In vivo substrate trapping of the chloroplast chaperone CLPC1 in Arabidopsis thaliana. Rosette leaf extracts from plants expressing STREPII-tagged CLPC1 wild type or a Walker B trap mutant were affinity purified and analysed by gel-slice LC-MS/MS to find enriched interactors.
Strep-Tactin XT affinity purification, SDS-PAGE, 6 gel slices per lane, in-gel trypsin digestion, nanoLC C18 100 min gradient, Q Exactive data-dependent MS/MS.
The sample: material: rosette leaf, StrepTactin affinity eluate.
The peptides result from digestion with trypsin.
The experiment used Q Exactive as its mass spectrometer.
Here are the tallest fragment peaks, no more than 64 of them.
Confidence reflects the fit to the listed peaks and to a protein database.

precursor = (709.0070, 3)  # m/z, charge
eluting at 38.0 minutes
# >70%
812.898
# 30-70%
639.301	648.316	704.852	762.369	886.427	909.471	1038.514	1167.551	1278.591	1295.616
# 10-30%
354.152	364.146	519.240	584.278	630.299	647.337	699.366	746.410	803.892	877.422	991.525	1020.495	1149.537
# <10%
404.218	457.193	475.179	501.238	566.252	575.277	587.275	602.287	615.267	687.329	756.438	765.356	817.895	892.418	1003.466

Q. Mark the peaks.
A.
ion	m/z
y3	404.22
b4	501.24
y4	519.24
y9-H2O++	575.28
y9++	584.28
b5	602.29
y5-NH3	630.30
y10-H2O++	639.30
y5	647.34
y10++	648.32
y11++	704.85
y6	746.41
y12++	762.37
b13++	803.89
y13++	812.90
y14-H2O++	877.42
y14++	886.43
y7	909.47
y8-H2O	1020.50
y8	1038.51
y9-H2O	1149.54
y9	1167.55
y10-NH3	1278.59
y10	1295.62

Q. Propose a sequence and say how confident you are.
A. [Gln->pyro-Glu]-QLEFTDIQEEYVKDEQK
Estimated probability: 99%

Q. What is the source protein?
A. 26S proteasome regulatory subunit 6B homolog (RPT3, Q9SEI4), residues 40 to 56 (shared; other genes: 1).

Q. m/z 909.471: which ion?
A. The annotation at m/z 909.471 is y7, which stands for the last 7 residues (YVKDEQK), charge 1+.